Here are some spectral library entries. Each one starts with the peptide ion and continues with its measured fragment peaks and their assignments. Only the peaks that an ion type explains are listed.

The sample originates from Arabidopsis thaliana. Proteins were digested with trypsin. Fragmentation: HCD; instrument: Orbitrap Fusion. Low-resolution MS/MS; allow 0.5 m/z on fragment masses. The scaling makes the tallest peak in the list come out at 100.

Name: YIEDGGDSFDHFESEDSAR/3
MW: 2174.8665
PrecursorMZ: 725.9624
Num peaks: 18
249.2 100 a2
277.1 17 b2
333.2 19 y3
539.2 9 y9++
596.8 6 y10++
609.8 3 b11-H2O++
664.4 13 y6
713.9 23 y12++
771.2 13 y13++
793.3 11 y7
799.8 6 y14++
828.4 32 y15++
886.2 44 y16++
940.4 20 y8
950.4 54 y17++
1077.5 12 y9
1078.4 6 y9 iso1
1192.5 8 y10
How sure: 99%

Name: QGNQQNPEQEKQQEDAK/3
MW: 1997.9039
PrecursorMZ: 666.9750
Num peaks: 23
218.2 37 y2
283.1 12 b3-NH3
300.1 19 b3
333.2 8 y3
411.3 24 b4-NH3
412.1 7 b4-NH3 iso1
428.2 5 b4
462.2 6 y4
488.4 6 y8++
538.2 6 b5-H2O
539.3 9 b5-NH3
616.9 8 y10++
652.3 16 b6-H2O
661.3 100 parent-H2O+++
718.4 12 y6
722.4 45 y12++
769.4 7 b13++
786.8 17 y13++
846.5 10 y7
975.5 9 y8
1086.5 7 y9-NH3
1103.5 6 y9
1329.7 6 y11
How sure: 99%

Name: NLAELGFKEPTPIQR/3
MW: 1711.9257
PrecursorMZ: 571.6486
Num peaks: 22
228.2 37 b2
286.2 7 y2-NH3
299.2 11 b3
356.5 11 y6++
416.2 10 y3
485.3 19 y8++
513.5 44 y4
514.5 8 y4 iso1
541.4 9 b5 or b10-H2O++
586.7 15 y10++
614.3 9 y5
643.7 14 y11++
699.0 12 y12-H2O++
708.4 15 y12++
711.4 96 y6
712.4 25 y6 iso1
734.5 13 y13-H2O++
743.8 100 y13++
745.3 6 b7
840.4 32 y7
968.5 9 y8
1172.6 6 y10
How sure: 99%

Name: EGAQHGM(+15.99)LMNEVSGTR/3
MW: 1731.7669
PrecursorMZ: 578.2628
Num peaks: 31
210.7 8 y4++
333.3 16 y3
403.2 10 y4-NH3
420.2 100 y4
420.8 13 b8++
477.4 6 b9-H2O++
519.3 68 y5
520.3 17 y5 iso1
523.2 8 b5
562.3 17 b6-H2O
598.8 14 b11-H2O++
630.4 8 y6-H2O
648.4 42 y6
649.3 10 y6 iso1
709.2 58 b7-H2O
710.2 15 b7-H2O iso1
727.3 21 b7
728.4 9 b7 iso1
745.4 13 y7-NH3
746.3 7 y7-NH3 iso1
762.4 90 y7
763.5 30 y7 iso1
774.4 8 y14++
822.4 54 b8-H2O
823.3 16 b8-H2O iso1
840.4 22 b8
841.2 5 b8 iso1
893.5 12 y8
953.4 14 b9-H2O
971.6 14 b9
972.4 6 b9 iso1
How sure: 99%